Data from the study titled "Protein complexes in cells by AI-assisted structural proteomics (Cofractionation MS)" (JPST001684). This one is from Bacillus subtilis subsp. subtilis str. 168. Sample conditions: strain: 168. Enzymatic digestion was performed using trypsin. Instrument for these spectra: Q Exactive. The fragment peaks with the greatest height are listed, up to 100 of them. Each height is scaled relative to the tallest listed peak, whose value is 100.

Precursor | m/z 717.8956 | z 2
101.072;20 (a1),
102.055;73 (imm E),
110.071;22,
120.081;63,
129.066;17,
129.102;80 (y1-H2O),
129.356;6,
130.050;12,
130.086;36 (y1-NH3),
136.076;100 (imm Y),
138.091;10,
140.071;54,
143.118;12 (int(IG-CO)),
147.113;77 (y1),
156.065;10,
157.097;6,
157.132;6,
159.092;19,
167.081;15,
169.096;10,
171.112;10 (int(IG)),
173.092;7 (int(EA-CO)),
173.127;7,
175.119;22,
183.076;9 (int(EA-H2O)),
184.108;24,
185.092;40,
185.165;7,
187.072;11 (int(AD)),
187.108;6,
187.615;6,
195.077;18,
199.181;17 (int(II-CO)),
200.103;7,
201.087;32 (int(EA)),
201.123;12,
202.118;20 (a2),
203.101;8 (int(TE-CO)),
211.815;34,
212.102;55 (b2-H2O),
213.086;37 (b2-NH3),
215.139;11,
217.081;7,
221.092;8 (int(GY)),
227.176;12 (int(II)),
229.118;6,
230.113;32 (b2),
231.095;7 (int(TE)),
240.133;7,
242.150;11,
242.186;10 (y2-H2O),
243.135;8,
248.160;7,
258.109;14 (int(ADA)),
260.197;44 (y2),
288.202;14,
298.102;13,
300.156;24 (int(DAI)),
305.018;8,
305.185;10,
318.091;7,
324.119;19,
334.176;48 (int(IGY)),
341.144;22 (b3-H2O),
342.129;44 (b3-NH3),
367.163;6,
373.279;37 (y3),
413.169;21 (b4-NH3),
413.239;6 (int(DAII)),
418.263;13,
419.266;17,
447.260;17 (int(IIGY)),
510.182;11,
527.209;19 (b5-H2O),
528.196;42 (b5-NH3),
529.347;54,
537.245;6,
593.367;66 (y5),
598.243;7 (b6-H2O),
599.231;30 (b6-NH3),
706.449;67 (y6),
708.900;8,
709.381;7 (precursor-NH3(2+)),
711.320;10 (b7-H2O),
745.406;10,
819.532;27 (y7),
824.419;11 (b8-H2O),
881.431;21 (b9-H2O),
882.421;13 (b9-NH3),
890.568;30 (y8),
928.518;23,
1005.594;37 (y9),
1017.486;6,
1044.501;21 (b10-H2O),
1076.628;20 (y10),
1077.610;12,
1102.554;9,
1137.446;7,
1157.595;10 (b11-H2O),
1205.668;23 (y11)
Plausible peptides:
1. QTEADAIIGYLLK: 99%
Modifications: none
Calculated monoisotopic mass: 1433.7766 Da
Backbone bonds with an ion: 10 of 12
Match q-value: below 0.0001
Taxon: Bacillus subtilis
Observed mass: 1433.777 Da